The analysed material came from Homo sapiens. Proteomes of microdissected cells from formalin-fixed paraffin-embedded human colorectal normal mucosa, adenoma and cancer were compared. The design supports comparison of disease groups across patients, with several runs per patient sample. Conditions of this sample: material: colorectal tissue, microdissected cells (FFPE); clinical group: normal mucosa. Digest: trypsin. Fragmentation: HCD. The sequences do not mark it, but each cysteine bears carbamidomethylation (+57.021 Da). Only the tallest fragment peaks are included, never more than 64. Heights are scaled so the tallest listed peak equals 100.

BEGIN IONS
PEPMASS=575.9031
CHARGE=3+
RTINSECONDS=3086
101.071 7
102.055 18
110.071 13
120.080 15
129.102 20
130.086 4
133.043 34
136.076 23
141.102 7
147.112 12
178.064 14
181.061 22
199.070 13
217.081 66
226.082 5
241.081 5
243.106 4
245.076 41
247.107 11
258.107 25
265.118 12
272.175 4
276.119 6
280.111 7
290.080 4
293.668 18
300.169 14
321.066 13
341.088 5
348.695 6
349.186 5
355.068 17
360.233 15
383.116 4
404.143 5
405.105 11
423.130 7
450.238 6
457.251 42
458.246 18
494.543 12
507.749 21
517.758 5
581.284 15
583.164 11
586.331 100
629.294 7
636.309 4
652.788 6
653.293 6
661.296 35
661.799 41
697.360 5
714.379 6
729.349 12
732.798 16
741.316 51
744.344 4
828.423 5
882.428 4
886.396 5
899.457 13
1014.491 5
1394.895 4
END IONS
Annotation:
ion	m/z
y(5)	586.331
a(2)	217.081
y(12)^2	741.316
b(2)	245.076
y(11)^2 M+1	661.799
y(11)^2	661.296
immonium C(cam)	133.043
y(9)^2	507.749
y(1)-H2O	129.102
y(5)^2	293.668
immonium E	102.055
y(12)-NH3^2	732.798
y(10)^2	581.284
immonium F	120.080
y(3)	360.233
y(8)	899.457
int. CC	321.066
y(12)^3	494.543
y(1)	147.112
b(3)	405.105
int. CCFD	583.164
int. CFD	423.130
immonium Q	101.071
y(8)^2	450.238
y(11)-NH3^2 M+1	653.293
y(6)-H2O^2	348.695
y(11)-NH3^2	652.788
y(6)	714.379
y(6)-NH3^2	349.186
y(6)-NH3	697.360
y(9)	1014.491
y(7)	828.423
int. NQ	243.106
y(1)-NH3	130.086
y(8)-NH3	882.428
int. EC	290.080
Shortlist: {"DECCFDANQPEGRK": "99%"}
Modifications: only the fixed ones | Elemental formula: C68H104N22O27S2 | Calculated mass: 1724.6883 Da | Mass error: -0.5 ppm | Species: Homo sapiens | Observed mass: 1724.687 Da | Order taken from the database: D1-E2, P10-E11, G12-R13